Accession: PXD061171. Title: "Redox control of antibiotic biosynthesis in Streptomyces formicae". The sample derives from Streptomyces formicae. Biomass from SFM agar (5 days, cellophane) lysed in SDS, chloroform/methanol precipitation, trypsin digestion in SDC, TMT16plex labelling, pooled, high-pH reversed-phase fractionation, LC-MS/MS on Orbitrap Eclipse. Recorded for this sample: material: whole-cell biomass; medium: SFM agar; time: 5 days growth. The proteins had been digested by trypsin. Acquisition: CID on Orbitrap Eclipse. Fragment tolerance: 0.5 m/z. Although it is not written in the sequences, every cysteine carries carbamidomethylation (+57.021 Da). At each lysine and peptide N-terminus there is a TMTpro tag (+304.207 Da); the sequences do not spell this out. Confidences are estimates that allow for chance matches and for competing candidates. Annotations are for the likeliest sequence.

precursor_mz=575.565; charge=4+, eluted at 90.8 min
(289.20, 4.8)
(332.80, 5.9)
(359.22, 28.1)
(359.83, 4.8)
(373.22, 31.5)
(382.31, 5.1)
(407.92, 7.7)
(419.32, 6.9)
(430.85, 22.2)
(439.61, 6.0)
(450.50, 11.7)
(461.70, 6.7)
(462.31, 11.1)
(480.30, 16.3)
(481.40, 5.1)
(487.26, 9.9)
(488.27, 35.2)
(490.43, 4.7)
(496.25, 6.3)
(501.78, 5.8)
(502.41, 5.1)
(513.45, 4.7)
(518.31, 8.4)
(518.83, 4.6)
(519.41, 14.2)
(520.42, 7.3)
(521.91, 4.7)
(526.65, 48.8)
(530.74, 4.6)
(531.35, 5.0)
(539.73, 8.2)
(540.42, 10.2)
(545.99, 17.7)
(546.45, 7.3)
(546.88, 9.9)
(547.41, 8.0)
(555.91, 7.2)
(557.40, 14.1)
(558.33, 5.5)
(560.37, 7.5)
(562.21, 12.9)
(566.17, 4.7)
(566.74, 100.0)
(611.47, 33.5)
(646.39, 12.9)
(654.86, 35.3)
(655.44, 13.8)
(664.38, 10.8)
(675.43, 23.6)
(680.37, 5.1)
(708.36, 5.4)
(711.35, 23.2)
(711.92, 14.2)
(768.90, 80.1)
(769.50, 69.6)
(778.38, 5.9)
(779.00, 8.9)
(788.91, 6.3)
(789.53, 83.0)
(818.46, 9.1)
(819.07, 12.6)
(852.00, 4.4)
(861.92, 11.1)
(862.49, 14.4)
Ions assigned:
y13(2+): 768.90
y11(2+): 654.86
y10(2+): 611.47
y12(2+): 711.35
y4: 480.30
y5-NH3: 562.21
y15(2+): 861.92
b4: 664.38
y14(2+): 818.46
y9(2+): 518.31
b1: 419.32
y6: 708.36
y4+i: 481.40
Top hit: NTGSVDLSWLTLEVPAHR (confidence 99%)
Modifications: only the fixed ones
Elemental formula: C96[13C]7H164N26[15N]2O31
Calculated monoisotopic mass: 2298.2293 Da
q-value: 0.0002
Species: Streptomyces formicae
Precursor neutral mass: 2298.231 Da
Stretches of unproven order: T2-G3, L10-L12, E13-V14, P15-R18